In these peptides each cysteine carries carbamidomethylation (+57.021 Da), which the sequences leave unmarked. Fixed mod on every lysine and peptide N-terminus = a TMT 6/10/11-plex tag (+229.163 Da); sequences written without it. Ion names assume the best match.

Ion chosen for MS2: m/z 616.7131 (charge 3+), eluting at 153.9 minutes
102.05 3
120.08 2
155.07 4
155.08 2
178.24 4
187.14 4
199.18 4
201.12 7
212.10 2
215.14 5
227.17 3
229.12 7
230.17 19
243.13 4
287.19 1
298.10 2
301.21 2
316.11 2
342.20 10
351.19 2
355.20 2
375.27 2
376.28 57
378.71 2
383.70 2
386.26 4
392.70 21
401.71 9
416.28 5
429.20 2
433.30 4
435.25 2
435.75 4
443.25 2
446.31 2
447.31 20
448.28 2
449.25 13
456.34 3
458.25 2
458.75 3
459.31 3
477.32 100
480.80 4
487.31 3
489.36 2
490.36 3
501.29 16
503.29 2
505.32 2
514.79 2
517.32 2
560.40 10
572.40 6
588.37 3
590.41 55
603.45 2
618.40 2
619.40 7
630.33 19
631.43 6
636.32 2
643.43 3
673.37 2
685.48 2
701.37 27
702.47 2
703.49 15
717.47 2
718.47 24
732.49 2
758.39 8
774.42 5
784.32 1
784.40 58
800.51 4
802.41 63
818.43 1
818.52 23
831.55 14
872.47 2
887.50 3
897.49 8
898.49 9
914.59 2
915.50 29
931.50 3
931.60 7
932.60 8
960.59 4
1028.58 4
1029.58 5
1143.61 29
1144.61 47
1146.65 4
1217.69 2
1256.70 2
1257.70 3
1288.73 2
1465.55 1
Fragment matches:
mz,ion
376.28,y1+ +K
447.31,y2+ +A
560.40,y3+ +I
631.43,y4+ +A
702.47,y5+ +A
456.34,b2+ +LL
619.40,b3+ +Y
718.47,b4+ +V
831.55,b5+ +L
960.59,b6+ +E
1146.65,b8+ +AD
1217.69,b9+ +A
1288.73,b10+ +A
932.60,a6+
102.05,immonium E
230.17,intact tag
Plausible peptides:
1. LLYVLEADAAIAK (99%)
Elemental formula: C81[13C]8H148N16[15N]2O23
Precursor error: +0.0 ppm
Cleavages seen: 10 of 12
Measured neutral mass: 1847.117 Da
Further peaks fit a co-eluting peptide: GVDEATIIDILTK, 3+, precursor 616.04. Ions: b2+ 386.26, y2+ 477.32, b3+ 501.29, y3+ 590.41, b4+ 630.33, b5+ 701.37, y4+ 703.49, b6+ 802.41, y5+ 818.52, b7+ 915.50, y6+ 931.60, b8+ 1028.58, b9+ 1143.61, b10+ 1256.70

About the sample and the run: The sample is from Felis catus. Sample conditions: material: kidney medulla. Peptides were generated by digestion with trypsin. Analysis was carried out on Orbitrap Fusion Lumos.